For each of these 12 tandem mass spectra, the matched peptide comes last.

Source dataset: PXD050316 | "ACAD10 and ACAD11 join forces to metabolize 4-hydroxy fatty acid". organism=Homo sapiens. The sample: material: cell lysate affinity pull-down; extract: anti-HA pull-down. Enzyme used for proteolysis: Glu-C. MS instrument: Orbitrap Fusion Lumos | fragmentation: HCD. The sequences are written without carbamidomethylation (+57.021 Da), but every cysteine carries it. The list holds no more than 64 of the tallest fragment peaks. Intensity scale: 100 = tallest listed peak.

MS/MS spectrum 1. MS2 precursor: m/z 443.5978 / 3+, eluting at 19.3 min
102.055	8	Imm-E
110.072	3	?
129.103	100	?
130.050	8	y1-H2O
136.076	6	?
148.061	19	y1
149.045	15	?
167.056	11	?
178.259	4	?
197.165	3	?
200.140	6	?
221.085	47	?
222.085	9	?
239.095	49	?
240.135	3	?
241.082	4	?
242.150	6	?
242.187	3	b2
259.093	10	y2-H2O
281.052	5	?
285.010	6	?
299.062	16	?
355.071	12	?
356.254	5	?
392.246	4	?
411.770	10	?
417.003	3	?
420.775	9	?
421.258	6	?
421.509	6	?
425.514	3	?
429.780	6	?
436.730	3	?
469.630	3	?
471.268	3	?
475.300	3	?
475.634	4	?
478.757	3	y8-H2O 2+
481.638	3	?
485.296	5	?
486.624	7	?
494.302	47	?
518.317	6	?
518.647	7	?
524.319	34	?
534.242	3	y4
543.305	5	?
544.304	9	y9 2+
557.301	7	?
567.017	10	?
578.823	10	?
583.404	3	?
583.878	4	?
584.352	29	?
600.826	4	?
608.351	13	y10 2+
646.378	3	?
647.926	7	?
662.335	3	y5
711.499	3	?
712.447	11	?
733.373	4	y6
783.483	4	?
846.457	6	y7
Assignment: LKLQLAKKEEE [90%]
Order not shown by the fragments: L3-Q4, K8-E10

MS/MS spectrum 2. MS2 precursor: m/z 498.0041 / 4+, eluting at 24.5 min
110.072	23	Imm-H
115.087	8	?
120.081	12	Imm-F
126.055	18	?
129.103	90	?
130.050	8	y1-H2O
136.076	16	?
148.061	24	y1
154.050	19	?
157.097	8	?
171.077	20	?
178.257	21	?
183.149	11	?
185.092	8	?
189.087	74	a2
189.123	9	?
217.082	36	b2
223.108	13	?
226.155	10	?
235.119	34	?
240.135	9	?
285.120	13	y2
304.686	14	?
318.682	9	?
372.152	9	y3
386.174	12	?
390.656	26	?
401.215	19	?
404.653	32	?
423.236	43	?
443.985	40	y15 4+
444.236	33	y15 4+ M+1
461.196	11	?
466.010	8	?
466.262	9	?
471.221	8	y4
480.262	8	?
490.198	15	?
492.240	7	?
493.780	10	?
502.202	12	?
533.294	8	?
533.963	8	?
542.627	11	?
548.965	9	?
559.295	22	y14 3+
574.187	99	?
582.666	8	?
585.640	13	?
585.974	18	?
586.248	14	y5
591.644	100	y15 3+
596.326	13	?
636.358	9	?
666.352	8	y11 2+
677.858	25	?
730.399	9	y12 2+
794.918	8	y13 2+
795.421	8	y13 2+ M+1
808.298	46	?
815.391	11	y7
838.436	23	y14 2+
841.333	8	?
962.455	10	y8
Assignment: SEPSEKIQKFTKDVSHE [99%]
Order not shown by the fragments: S1-E2, I7-K9, T11-K12

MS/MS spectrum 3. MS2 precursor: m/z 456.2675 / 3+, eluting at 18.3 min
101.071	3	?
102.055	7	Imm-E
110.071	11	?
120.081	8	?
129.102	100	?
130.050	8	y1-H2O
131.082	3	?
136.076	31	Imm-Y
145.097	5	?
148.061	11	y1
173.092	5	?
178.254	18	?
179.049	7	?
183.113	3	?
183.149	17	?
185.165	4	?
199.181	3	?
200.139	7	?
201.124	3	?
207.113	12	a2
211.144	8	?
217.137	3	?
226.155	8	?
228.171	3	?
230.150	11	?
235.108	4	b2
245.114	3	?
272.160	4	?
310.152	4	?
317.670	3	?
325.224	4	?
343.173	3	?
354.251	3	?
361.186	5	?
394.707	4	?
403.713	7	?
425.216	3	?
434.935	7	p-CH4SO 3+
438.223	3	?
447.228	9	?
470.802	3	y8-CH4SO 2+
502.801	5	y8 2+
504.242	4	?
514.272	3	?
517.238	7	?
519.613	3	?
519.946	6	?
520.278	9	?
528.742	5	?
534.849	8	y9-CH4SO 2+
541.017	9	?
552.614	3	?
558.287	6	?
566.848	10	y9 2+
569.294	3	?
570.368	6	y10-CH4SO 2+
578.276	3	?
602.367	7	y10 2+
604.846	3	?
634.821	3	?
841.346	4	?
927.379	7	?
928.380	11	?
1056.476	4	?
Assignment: YAKLLAKRM(ox)KE [90%]
Order not shown by the fragments: L4-K10

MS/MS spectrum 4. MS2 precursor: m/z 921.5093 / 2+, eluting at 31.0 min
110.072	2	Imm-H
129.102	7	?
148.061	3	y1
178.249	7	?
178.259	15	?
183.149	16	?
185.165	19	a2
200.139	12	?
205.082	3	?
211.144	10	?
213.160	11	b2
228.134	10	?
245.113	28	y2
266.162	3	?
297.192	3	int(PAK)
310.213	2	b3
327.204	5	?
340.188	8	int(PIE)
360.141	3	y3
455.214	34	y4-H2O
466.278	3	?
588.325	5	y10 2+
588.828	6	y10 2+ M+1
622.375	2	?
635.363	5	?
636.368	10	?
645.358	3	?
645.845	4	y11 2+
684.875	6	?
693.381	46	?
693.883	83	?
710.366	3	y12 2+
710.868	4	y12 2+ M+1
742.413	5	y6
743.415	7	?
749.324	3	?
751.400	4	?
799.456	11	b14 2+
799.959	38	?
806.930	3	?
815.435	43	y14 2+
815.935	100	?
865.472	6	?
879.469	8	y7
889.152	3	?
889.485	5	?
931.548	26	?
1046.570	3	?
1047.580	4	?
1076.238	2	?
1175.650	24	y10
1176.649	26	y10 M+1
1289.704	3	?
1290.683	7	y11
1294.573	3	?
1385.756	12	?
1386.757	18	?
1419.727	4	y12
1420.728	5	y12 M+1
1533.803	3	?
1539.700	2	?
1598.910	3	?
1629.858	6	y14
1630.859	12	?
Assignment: IVPIEDPAKHRILDPE [99%]
Order not shown by the fragments: I1-V2, P7-K9, R11-L13

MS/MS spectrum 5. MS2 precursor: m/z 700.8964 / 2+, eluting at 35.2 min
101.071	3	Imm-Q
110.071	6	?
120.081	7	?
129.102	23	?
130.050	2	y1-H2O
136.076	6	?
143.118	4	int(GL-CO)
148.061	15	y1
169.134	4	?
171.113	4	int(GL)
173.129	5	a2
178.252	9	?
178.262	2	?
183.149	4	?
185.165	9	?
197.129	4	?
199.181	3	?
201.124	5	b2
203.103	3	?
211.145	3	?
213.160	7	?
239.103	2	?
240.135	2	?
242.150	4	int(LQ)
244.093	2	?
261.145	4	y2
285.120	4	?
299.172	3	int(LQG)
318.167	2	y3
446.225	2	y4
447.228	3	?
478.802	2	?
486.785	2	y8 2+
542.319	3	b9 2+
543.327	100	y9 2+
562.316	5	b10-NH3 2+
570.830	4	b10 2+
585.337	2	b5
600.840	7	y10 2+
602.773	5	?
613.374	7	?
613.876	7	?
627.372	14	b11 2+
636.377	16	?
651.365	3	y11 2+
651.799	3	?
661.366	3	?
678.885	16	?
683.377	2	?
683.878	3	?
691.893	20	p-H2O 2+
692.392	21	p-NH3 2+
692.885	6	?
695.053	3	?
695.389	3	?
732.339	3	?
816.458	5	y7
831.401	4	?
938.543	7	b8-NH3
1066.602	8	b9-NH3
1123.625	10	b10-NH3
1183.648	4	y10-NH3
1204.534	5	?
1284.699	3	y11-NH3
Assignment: VTDLRRTLQGLE [99%]
Order not shown by the fragments: R6-L8

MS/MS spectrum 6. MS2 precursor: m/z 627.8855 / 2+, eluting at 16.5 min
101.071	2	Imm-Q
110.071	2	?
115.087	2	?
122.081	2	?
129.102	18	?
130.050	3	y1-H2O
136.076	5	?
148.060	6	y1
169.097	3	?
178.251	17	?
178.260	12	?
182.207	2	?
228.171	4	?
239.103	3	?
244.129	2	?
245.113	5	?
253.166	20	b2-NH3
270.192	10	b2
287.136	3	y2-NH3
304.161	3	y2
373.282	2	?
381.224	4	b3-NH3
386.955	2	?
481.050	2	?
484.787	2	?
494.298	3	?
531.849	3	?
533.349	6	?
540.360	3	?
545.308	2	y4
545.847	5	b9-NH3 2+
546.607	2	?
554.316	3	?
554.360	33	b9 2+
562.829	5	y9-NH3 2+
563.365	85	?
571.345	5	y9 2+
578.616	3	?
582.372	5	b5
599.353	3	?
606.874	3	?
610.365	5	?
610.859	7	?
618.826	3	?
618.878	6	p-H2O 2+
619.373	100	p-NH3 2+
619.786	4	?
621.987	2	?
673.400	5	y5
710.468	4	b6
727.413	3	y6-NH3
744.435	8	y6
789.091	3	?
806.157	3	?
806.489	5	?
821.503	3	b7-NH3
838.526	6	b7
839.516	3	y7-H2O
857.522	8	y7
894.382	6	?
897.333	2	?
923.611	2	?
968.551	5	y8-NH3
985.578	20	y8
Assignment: IRQLAKQIRE [99%]
Order not shown by the fragments: none

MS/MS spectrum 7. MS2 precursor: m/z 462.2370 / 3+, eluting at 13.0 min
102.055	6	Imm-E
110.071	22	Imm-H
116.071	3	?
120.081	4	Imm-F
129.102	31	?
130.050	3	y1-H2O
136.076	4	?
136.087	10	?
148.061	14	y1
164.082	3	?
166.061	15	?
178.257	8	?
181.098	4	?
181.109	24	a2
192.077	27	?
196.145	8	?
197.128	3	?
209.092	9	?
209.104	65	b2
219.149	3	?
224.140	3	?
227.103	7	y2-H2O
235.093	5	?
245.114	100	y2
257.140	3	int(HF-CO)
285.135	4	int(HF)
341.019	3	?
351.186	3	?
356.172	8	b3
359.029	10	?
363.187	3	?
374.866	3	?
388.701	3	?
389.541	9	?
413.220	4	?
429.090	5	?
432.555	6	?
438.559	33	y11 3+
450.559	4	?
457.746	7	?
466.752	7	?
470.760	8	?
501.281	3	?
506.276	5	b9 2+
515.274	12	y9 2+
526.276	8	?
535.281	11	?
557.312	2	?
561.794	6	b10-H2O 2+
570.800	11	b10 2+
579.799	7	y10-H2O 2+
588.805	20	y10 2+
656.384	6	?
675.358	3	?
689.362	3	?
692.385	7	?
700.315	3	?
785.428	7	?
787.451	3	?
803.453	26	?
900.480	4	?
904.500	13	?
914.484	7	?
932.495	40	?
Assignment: AHFVRTNGKEPE [90%]
Order not shown by the fragments: V4-K9

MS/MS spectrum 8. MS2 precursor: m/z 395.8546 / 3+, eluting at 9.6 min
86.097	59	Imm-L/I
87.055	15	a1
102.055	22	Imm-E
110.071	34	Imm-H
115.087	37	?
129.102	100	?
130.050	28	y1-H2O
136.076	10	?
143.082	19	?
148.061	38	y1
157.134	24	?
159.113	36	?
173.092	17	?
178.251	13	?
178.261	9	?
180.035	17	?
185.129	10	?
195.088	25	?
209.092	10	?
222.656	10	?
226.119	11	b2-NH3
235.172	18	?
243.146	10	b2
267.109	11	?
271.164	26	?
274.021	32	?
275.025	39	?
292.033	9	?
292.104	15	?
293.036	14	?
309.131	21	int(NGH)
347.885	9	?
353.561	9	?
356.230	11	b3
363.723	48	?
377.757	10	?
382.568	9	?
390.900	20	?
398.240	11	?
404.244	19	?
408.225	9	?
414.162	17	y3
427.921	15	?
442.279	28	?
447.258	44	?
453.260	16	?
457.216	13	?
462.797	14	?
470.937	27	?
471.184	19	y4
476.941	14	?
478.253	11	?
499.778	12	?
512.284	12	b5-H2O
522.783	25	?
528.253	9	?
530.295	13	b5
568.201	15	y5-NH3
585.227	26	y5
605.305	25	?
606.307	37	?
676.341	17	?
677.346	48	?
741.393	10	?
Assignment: NKLSSANGHEE [99%]
Order not shown by the fragments: N1-K2, H9-E10

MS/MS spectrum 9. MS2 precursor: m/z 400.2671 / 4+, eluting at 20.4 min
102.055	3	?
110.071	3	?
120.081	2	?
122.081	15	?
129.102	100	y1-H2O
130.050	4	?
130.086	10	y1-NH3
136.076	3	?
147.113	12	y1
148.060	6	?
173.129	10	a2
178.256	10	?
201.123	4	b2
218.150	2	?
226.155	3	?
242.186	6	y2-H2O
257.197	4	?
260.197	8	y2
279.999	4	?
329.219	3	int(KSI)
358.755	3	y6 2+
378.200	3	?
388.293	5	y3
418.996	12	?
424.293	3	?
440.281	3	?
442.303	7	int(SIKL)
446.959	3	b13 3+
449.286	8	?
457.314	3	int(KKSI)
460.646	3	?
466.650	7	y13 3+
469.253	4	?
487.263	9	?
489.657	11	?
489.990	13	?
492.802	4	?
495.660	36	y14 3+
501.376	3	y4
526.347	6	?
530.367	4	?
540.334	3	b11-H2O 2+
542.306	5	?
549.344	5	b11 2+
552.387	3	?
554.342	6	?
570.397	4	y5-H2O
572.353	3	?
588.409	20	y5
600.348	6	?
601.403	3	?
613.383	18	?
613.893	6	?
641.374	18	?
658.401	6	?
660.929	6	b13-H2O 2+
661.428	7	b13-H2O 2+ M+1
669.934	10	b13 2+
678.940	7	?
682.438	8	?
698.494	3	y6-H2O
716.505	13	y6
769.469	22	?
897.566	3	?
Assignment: LSGIRAGVKKSIKLK [99%]
Order not shown by the fragments: G3-K9

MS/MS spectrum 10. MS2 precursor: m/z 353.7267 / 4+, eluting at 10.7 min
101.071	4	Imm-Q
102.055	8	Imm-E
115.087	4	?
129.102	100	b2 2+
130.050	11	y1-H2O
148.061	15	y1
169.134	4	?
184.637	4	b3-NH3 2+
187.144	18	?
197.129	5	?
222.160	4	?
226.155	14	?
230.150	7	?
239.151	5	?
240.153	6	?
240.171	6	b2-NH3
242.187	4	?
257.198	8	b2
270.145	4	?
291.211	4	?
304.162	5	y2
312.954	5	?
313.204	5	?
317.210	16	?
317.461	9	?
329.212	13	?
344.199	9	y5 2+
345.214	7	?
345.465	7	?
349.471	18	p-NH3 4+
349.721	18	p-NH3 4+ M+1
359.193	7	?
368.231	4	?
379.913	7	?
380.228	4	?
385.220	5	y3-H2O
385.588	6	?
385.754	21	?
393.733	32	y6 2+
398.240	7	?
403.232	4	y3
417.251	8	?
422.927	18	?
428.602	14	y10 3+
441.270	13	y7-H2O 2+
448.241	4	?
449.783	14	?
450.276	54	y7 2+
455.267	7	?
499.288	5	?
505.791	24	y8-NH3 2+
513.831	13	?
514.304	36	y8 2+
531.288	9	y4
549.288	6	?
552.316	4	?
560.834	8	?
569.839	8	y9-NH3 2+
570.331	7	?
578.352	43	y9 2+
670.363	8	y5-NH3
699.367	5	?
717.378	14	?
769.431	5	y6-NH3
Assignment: KKKQLVRQVRE [99%]
Order not shown by the fragments: none

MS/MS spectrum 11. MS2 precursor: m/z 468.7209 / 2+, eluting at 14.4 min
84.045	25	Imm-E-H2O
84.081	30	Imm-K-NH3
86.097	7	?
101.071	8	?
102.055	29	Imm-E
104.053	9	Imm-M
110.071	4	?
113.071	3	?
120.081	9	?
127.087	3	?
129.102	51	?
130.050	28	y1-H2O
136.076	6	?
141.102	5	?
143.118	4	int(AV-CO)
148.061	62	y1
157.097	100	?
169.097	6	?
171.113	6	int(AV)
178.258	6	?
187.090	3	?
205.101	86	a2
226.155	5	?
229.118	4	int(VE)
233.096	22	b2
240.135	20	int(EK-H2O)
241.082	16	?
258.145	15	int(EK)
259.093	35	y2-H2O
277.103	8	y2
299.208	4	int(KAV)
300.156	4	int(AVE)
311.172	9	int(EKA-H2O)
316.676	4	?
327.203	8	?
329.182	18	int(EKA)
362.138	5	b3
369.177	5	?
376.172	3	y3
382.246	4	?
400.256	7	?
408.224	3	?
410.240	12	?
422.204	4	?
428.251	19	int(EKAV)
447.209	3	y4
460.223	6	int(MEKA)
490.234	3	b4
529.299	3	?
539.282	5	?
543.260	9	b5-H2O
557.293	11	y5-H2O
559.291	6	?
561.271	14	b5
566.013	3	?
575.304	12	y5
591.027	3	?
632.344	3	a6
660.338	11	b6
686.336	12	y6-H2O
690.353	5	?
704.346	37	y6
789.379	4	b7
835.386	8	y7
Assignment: TMEKAVEE [99%]
Order not shown by the fragments: none

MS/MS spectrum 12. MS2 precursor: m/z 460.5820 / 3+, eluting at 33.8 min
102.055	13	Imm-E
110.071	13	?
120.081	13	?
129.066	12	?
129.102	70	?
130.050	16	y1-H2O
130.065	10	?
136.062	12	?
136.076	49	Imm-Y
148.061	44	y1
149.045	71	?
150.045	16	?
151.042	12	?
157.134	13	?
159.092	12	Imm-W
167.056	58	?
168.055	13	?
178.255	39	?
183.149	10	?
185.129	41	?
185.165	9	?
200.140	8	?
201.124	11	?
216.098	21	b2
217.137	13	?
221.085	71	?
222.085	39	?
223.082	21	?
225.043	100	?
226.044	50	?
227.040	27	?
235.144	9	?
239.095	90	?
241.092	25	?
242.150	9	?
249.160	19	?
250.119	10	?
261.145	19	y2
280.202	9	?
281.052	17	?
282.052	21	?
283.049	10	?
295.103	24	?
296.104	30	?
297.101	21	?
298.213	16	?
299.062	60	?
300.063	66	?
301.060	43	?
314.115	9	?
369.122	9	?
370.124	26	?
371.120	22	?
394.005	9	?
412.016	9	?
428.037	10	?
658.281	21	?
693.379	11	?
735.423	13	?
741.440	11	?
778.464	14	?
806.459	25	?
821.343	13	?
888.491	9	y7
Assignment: TNYLNKAKWLE [90%]
Order not shown by the fragments: T1-N2, Y3-L4, N5-W9